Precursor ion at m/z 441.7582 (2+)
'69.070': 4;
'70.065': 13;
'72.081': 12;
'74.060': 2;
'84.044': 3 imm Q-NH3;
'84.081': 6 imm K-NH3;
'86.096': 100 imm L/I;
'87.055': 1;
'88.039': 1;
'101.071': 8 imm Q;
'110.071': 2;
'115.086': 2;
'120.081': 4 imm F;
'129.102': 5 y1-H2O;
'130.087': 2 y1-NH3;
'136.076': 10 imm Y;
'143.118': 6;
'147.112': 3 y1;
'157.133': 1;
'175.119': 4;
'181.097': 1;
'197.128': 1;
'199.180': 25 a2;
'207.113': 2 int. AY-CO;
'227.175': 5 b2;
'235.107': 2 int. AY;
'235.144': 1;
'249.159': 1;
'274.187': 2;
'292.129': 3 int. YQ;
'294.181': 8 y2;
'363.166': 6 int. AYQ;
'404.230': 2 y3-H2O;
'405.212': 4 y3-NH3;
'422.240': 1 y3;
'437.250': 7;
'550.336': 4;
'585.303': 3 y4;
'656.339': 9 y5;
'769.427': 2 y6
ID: IIAYQFK
Conf.: very strong
Lower-ranked matches: none
Modified residues: none
Elemental formula: C44H67N9O10
Calculated mass: 881.5011 Da
Intensity explained: 76%
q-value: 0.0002
Residues the ladder does not order: none

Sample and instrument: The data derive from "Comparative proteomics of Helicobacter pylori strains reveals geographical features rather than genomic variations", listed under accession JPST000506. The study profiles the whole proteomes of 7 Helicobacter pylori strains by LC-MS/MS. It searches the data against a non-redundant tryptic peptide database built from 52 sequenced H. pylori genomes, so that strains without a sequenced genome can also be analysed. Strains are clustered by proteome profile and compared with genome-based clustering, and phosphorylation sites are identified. Sample conditions: organism: Helicobacter pylori. enzyme=trypsin.